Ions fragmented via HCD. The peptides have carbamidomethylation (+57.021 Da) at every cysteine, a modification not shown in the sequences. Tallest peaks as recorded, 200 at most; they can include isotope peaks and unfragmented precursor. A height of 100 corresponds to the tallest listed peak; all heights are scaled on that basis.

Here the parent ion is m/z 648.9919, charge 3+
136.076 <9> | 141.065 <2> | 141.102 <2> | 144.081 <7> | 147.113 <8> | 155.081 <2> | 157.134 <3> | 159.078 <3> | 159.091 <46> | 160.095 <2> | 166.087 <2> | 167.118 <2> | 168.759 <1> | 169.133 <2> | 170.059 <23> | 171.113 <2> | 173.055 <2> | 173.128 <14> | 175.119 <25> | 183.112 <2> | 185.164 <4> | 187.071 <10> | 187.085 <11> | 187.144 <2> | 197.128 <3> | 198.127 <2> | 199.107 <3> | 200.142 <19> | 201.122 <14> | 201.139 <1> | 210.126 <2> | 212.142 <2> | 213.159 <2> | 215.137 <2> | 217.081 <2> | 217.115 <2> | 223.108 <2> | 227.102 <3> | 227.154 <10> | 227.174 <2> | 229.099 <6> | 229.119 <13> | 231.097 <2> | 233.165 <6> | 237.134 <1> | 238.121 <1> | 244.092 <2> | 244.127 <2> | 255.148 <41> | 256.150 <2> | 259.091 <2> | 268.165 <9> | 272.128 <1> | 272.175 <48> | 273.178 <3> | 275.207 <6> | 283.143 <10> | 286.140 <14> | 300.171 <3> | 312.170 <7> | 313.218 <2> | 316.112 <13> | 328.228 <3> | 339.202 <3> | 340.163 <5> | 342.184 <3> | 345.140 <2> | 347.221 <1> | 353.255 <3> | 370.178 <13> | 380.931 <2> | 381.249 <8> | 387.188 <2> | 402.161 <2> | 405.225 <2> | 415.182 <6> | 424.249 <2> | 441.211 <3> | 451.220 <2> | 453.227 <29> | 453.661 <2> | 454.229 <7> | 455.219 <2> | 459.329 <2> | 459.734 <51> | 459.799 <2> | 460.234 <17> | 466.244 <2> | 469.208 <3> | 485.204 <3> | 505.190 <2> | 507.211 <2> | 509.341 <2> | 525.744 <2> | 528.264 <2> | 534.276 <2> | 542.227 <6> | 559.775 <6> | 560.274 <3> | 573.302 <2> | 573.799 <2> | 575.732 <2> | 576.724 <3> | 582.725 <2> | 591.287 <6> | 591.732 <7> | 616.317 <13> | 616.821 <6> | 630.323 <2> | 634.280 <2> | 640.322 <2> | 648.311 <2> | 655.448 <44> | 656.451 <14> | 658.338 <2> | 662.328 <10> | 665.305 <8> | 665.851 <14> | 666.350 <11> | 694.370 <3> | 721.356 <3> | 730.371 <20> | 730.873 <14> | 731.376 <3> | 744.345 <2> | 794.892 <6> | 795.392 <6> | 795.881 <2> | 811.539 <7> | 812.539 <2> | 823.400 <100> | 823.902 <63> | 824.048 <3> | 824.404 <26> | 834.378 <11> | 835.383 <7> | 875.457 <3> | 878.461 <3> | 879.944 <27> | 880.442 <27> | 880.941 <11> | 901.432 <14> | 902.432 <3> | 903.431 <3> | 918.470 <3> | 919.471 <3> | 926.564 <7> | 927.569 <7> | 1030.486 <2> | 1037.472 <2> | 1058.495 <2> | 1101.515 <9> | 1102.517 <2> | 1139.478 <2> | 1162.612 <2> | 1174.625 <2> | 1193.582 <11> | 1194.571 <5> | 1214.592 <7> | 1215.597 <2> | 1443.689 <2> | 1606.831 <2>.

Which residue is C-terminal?
It is arginine (R).

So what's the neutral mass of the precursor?
Subtract 1.00728 from the m/z and multiply the result by 3: 1943.954 Da.

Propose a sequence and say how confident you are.
WLGEEVLAEPRPDMFR
Confidence in the match: 0.99

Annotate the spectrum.
175.119 → y1
453.227 → y3
665.305 → y5
459.734 → y7 2+
559.775 → y9 2+
616.317 → y10 2+
665.851 → y11 2+
730.371 → y12 2+
794.892 → y13 2+
823.400 → y14 2+
879.944 → y15 2+
300.171 → b2
901.432 → y7-NH3
451.220 → y7-NH3 2+
1101.515 → y9-NH3
1214.592 → y10-NH3
272.175 → a2
159.078 → int GE-CO
171.113 → int LG
185.164 → int VL-CO
187.071 → int GE
199.107 → int EP-CO
201.122 → int EV-CO
213.159 → int VL
227.102 → int EP
229.119 → int EV
231.097 → int EE-CO
259.091 → int EE
316.112 → int GEE
415.182 → int GEEV
744.345 → int PRPDMF
159.091 → imm. W
160.095 → imm. W iso1
273.178 → a2 iso1
454.229 → y3 iso1
460.234 → y7 2+ iso1
560.274 → y9 2+ iso1
616.821 → y10 2+ iso1
666.350 → y11 2+ iso1
730.873 → y12 2+ iso1
731.376 → y12 2+ iso2
795.392 → y13 2+ iso1
823.902 → y14 2+ iso1
824.404 → y14 2+ iso2
880.442 → y15 2+ iso1
880.941 → y15 2+ iso2
902.432 → y7-NH3 iso1
903.431 → y7-NH3 iso2
1102.517 → y9-NH3 iso1
1215.597 → y10-NH3 iso1

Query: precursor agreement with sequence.
From the calculated m/z, 648.9927, an error of -1.3 ppm follows.

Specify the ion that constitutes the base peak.
The peak at m/z 823.400 is assigned to y14 2+, which represents the last 14 residues (GEEVLAEPRPDMFR), charge 2+.